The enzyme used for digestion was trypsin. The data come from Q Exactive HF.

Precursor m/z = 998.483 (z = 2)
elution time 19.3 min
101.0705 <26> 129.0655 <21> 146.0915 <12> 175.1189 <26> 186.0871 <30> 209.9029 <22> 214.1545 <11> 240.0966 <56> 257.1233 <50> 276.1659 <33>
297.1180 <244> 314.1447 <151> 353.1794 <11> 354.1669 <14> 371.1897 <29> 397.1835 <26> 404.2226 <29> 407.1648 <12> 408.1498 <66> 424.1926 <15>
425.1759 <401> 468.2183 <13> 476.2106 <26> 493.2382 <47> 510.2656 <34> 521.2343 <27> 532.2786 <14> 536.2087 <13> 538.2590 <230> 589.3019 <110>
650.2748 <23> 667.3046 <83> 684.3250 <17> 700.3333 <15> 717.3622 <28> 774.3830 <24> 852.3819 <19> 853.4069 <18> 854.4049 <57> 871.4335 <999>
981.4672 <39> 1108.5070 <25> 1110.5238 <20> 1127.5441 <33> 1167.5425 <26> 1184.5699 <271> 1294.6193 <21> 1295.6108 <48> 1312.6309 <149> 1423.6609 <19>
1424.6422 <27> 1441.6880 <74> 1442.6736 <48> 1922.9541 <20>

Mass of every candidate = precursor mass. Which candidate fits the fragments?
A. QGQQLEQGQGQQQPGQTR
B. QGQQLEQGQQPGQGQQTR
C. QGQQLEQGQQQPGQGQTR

B

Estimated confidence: secure, 99%
Annotation: {"175.1189": "y1", "276.1659": "y2", "404.2226": "y3", "532.2786": "y4", "589.3019": "y5", "717.3622": "y6", "774.3830": "y7", "871.4335": "y8", "1127.5441": "y10", "1184.5699": "y11", "1312.6309": "y12", "1441.6880": "y13", "186.0871": "b2", "314.1447": "b3", "684.3250": "b6", "700.3333": "y6-NH3", "854.4049": "y8-NH3", "1110.5238": "y10-NH3", "1167.5425": "y11-NH3", "1294.6193": "y12-H2O", "1295.6108": "y12-NH3", "1423.6609": "y13-H2O", "1424.6422": "y13-NH3", "297.1180": "b3-NH3", "424.1926": "b4-H2O", "425.1759": "b4-NH3", "538.2590": "b5-NH3", "667.3046": "b6-NH3", "852.3819": "b8-NH3", "1108.5070": "b10-NH3", "101.0705": "a1", "257.1233": "int(QQ)", "353.1794": "int(QLE-H2O)", "371.1897": "int(QLE)", "468.2183": "int(PGQGQ)"}